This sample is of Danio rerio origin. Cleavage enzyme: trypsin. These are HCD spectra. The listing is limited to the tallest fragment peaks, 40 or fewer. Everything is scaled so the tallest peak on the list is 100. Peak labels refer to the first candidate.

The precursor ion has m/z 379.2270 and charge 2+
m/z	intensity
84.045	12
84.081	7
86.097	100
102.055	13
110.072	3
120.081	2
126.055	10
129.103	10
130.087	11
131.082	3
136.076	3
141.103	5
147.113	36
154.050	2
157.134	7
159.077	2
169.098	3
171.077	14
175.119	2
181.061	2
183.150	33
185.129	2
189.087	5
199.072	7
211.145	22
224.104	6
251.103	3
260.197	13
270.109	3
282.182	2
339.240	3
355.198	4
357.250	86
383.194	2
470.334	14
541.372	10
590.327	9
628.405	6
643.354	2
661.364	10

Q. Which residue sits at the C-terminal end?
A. K = lysine.

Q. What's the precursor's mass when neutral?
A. Taking the proton mass 1.00728 off the m/z and then multiplying by 2 gives 756.439 Da.

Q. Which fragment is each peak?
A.
m/z 147.113: y1 +K
m/z 260.197: y2 +I
m/z 357.250: y3 +P
m/z 470.334: y4 +L
m/z 541.372: y5 +A
m/z 628.405: y6 +S
m/z 129.103: y1-H2O
m/z 130.087: y1-NH3
m/z 339.240: y3-H2O
m/z 199.072: b2-H2O
m/z 270.109: b3-H2O
m/z 383.194: b4-H2O
m/z 102.055: a1
m/z 189.087: a2
m/z 131.082: SA-CO internal
m/z 157.134: AL-CO internal
m/z 159.077: SA internal
m/z 183.150: LP-CO internal
m/z 185.129: AL internal
m/z 211.145: LP internal
m/z 282.182: ALP internal
m/z 84.045: imm E-H2O
m/z 84.081: imm K-NH3
m/z 86.097: imm L/I

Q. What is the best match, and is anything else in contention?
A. ESALPIK, 99%

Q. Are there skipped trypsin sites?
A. No missed cleavages.

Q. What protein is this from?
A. Tudor domain-containing 6 (tdrd6, F1R237), residues 1223 to 1229; number of other genes with the same peptide: 2.

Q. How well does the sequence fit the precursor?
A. Error +1.7 ppm vs. calculated m/z 379.2264.